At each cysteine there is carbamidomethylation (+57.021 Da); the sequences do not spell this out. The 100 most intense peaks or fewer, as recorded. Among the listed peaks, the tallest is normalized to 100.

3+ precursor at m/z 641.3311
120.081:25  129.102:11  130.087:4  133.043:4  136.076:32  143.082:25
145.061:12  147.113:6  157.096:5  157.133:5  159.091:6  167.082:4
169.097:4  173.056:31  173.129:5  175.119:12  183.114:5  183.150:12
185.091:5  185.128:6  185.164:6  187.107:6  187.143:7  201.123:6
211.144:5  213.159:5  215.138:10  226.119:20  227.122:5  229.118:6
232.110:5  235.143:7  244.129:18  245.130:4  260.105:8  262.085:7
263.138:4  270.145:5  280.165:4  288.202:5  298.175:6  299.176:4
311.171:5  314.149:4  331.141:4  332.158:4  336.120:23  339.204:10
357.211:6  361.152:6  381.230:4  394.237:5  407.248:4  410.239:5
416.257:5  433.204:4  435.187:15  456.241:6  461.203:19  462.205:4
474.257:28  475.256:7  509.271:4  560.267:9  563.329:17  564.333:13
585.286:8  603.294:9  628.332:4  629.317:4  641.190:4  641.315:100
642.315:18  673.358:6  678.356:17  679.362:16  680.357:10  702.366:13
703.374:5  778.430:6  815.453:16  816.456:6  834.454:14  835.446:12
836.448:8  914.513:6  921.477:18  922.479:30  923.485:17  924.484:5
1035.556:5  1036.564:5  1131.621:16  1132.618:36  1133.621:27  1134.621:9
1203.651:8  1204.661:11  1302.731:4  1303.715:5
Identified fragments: 147.113 is y1, 474.257 is y4, 603.294 is y5, 702.366 is y6, 815.453 is y7, 914.513 is y8, 173.056 is b1, 336.120 is b2, 435.187 is b3, 129.102 is y1-H2O, 130.087 is y1-NH3, 456.241 is y4-H2O, 229.118 is y4-NH3^2, 585.286 is y5-H2O, 145.061 is a1, 280.165 is internal LPS-H2O, 298.175 is internal LPS, 314.149 is internal PSF-H2O, 332.158 is internal PSF, 461.203 is internal PSFE, 560.267 is internal PSFEV, 673.358 is internal PSFEVI, 120.081 is immonium F, 136.076 is immonium Y, 462.205 is internal PSFE iso1, 475.256 is y4 iso1, 703.374 is y6 iso1, 816.456 is y7 iso1
Suggested sequence: (carb)-EYVLPSFEVIVEPTEK (fairly confident, 90%)
Mods: carbamylation on the N-terminus; Elemental formula: C89H136N18O29; Precursor error: -0.3 ppm; Explained intensity: 31%; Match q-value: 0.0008; Protein match: Complement C3 (C3, P01024); Location: 226-241; Measured neutral mass: 1920.971 Da

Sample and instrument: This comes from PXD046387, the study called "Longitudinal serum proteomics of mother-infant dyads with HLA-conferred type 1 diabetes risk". The sample derives from Homo sapiens. Recorded for this sample: material: cord blood serum; clinical group: HLA-conferred type 1 diabetes risk; time: birth. Digestion enzyme: trypsin. Note that the data were acquired on Q Exactive HF with HCD fragmentation.